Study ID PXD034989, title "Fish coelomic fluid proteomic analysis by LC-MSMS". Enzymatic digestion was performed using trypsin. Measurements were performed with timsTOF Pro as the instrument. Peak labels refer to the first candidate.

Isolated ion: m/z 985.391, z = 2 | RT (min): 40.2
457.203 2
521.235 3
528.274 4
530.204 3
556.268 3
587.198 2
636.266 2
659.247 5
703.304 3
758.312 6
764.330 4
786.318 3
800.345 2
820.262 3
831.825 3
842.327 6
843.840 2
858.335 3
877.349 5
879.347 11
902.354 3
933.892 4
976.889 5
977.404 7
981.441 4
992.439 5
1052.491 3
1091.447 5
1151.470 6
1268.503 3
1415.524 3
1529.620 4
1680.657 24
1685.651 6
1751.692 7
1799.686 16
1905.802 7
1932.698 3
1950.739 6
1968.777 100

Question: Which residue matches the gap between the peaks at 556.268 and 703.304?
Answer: Measured gap 147.036 versus residue mass 147.035: a match to methionine (M) with oxidation.

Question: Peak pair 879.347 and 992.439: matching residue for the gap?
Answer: Delta = 113.092; match: leucine or isoleucine (L/I) (residue mass 113.084).

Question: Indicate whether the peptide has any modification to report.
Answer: Yes, as follows: oxidation on M7 and carbamidomethylation on C9.

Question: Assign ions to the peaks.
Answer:
b5+: 457.20
y4+: 521.24
a6+: 528.27
b6+: 556.27
y5+: 636.27
b7+: 703.30
y8+: 879.35
p-NH3++: 976.89
y9+: 992.44
b10+: 1091.45
y15+: 1685.65
y16+: 1799.69

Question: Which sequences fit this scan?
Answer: AVNDGVM[+15.9949]DC[+57.0215]LGGEDEMNK
Confidence in the match: high
Next best: none found

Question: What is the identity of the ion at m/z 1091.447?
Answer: m/z 1091.447 is due to b10+, that is, the first 10 residues (AVNDGVMDCL), charge 1+.

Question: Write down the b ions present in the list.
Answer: b5, b6, b7 and b10.

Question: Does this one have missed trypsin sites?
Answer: Count: 0.